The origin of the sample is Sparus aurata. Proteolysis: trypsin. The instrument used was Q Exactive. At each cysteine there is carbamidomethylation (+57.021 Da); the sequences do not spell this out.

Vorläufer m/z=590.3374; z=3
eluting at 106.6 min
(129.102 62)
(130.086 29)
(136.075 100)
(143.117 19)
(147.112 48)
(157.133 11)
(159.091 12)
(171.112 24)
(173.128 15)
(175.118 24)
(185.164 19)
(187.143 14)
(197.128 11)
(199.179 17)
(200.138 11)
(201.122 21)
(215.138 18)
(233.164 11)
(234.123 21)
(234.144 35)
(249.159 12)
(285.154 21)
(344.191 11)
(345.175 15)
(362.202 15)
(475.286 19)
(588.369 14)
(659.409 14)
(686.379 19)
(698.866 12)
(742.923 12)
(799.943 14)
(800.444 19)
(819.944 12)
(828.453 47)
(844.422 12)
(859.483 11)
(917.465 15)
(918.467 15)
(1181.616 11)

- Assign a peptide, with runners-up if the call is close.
  LGNINRLEAEALLQSK - 0.99

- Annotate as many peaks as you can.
  y1+ (147.112), y2+ (234.144), y3+ (362.202), y4+ (475.286), y5+ (588.369), y6+ (659.409), y8+ (859.483), y12++ (686.379), y13++ (742.923), y14++ (799.943), y15++ (828.453), b2+ (171.112), b3+ (285.154), b11+ (1181.616), y1-H2O+ (129.102), y1-NH3+ (130.086), y3-H2O+ (344.191), y3-NH3+ (345.175), y15-NH3++ (819.944), a2+ (143.117), y14++ M+1 (800.444)

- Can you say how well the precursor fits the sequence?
  The theoretical m/z is 590.3354, which gives an error of +3.4 ppm.